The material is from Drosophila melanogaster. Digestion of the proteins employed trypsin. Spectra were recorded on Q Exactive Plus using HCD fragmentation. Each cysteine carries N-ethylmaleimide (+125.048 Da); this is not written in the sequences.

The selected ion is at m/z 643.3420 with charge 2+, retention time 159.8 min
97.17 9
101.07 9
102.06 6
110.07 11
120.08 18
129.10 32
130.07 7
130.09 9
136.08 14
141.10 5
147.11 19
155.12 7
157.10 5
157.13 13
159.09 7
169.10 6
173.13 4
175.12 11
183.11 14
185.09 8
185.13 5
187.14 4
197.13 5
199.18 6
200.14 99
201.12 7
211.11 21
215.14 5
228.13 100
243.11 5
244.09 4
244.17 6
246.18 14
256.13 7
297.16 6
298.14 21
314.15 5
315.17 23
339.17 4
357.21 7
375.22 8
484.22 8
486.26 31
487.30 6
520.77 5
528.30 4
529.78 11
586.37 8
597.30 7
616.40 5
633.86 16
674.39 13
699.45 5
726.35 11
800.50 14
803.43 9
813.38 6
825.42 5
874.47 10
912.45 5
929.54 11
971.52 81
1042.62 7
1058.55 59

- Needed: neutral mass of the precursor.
  The neutral mass is 1284.669 Da, from (m/z − 1.00728) × 2.

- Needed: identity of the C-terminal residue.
  Lysine (K)

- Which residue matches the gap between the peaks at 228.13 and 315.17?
  Peak-to-peak difference 87.04; matches serine (S), residue mass 87.03.

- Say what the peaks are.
  102.06 -> imm E | 129.10 -> y1-H2O | 130.09 -> y1-NH3 | 141.10 -> internal PA-CO | 147.11 -> y1 | 157.10 -> internal SP-CO | 159.09 -> imm W | 169.10 -> internal PA | 173.13 -> internal LS-CO | 183.11 -> internal LS-H2O | 185.09 -> internal SP | 200.14 -> a2 | 201.12 -> internal LS | 211.11 -> b2-NH3 | 228.13 -> b2 | 246.18 -> y2 | 256.13 -> internal SPA | 297.16 -> b3-H2O | 298.14 -> b3-NH3 | 315.17 -> b3 | 357.21 -> y3-H2O | 375.22 -> y3 | 484.22 -> internal PAEW | 486.26 -> y8 2+ | 520.77 -> y9-H2O 2+ | 529.78 -> y9 2+ | 597.30 -> internal PAEWI | 674.39 -> y5 | 726.35 -> internal PAEWIE | 803.43 -> y6 | 874.47 -> y7 | 971.52 -> y8 | 1058.55 -> y9

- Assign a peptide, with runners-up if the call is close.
  NLSPAEWIEVK (confident, 99%)

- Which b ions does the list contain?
  b2 and b3.

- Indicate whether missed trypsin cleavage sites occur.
  Missed sites: 0.